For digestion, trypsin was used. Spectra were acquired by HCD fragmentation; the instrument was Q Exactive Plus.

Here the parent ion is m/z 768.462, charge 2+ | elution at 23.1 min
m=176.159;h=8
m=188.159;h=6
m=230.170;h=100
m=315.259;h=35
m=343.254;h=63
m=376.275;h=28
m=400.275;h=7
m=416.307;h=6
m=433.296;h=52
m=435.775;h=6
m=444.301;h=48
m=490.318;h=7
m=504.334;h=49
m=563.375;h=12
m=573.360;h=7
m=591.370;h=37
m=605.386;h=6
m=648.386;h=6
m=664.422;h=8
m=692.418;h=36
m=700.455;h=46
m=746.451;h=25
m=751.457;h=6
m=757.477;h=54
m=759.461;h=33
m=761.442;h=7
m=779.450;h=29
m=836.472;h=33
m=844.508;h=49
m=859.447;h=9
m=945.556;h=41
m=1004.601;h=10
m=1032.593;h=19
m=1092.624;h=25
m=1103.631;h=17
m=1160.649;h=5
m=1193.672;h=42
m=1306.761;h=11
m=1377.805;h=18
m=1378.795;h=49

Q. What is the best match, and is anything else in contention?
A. [+229.1629]-LTFTSGPVAGK[+229.1629] [0.99]

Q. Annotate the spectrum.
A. y1 +K[+229.1629] at 376.275; y2 +G at 433.296; y3 +A at 504.334; y5 +PV at 700.455; y6 +G at 757.477; y7 +S at 844.508; y8 +T at 945.556; y9 +F at 1092.624; y10 +T at 1193.672; b1 +[+229.1629]-L at 343.254; b2 +T at 444.301; b3 +F at 591.370; b4 +T at 692.418; b5 +S at 779.450; b6 +G at 836.472; b8 +PV at 1032.593; b9 +A at 1103.631; b10 +G at 1160.649; b3-H2O at 573.360; b5-H2O at 761.442; a1 at 315.259; a2 at 416.307; a3 at 563.375; a4 at 664.422; a5 at 751.457; a8 at 1004.601; precursor-H2O++ at 759.461; cleaved tag at 230.170

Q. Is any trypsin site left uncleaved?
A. The peptide contains none.

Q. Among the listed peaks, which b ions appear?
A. b1, b2, b3, b4, b5, b6, b8, b9 and b10.